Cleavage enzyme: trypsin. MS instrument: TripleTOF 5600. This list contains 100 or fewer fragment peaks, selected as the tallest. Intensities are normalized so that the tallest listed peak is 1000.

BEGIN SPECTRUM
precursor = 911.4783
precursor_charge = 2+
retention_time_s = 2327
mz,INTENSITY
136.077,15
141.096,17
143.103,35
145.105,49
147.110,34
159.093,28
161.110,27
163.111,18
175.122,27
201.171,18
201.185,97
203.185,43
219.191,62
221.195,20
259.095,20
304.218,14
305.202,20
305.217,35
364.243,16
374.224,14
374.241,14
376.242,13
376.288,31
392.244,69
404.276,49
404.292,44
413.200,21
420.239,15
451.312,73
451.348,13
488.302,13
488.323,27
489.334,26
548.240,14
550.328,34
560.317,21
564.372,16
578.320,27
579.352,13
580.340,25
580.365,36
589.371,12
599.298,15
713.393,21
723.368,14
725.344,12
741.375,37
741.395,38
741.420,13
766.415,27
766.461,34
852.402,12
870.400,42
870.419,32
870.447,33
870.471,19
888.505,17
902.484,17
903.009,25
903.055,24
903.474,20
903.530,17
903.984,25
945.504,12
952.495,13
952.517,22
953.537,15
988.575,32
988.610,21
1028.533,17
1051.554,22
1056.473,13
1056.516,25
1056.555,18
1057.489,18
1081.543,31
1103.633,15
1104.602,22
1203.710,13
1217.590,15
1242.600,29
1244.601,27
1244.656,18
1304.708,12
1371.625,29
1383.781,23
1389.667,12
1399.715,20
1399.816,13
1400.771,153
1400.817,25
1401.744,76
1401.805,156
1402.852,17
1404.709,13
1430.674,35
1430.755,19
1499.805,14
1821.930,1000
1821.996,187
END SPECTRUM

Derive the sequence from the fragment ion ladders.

The 2+ precursor ion, m/z 911.4783, has neutral mass 1820.942 Da.

Starting from water plus a proton (19.018), the y series reads from the C-terminus:
y1 451.312: +432.294 = K(+304.21)
y2 580.365: +129.053 = E
y4 952.517: +372.152 = perhaps W + W
y5 1081.543: +129.026 = E
y6 1244.601: +163.058 = Y
Gap from the last y ion to MH+: 577.35 = unidentified residues

b-ion series, N-terminus onward, starting at 1.007 (a proton):
b1 392.244: +391.237 = S with the terminal +304.21
b2 578.320: +186.076 = W
b3 741.395: +163.075 = Y
b4 870.419: +129.024 = E
b5 1056.516: +186.097 = W
b6 1242.600: +186.084 = W
b7 1371.625: +129.025 = E
MH+ minus water minus the last b ion: 432.31 = K(+304.21)

Matched peptide: (itraq8)-SWYEWWEK(itraq8). Calculated mass: 1820.935 Da.

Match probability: 0.99
Labelled peaks: {"immonium Y": 136.077, "immonium W": 159.093, "a1": 364.243, "b1": 392.244, "y1": 451.312, "a2": 550.328, "b2-H2O": 560.317, "b2": 578.320, "y2": 580.365, "a3": 713.393, "b3-H2O": 723.368, "b3": 741.395, "b4": 870.419, "prec-H2O(2+)": 902.484, "y4": 952.517, "b5": 1056.516, "y5": 1081.543, "b6": 1242.600, "y6": 1244.601, "b7": 1371.625, "prec": 1821.930}